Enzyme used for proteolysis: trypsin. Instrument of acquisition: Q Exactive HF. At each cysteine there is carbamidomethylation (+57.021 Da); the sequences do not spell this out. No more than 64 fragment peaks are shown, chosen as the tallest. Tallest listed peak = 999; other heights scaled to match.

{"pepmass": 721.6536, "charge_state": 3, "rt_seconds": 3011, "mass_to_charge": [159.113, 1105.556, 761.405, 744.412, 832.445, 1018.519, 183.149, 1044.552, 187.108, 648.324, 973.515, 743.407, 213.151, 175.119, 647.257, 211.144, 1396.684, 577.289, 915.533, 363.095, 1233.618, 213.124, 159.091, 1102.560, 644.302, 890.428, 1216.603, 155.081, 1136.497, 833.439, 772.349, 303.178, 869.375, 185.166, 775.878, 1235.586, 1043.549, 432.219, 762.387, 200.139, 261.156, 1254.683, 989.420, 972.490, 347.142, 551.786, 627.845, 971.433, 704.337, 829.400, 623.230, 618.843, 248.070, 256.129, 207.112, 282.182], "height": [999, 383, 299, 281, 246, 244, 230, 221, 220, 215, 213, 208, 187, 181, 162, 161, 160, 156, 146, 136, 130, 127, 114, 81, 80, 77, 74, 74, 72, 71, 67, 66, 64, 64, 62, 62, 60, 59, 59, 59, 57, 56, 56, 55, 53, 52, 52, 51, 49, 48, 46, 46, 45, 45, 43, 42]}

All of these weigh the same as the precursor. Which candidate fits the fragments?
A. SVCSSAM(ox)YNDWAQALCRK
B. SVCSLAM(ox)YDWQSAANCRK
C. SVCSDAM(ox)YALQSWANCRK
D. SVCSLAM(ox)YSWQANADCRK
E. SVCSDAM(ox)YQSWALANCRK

E

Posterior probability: 99%
Labelled peaks:
- y4, 577.289
- y5, 648.324
- y6, 761.405
- y7, 832.445
- y8, 1018.519
- y9, 1105.556
- y10, 1233.618
- y11, 1396.684
- y12^2, 772.349
- b2, 187.108
- b3, 347.142
- y10-17, 1216.603
- a2, 159.113
- int(CS), 248.070
- int(CSD), 363.095
- immonium W, 159.091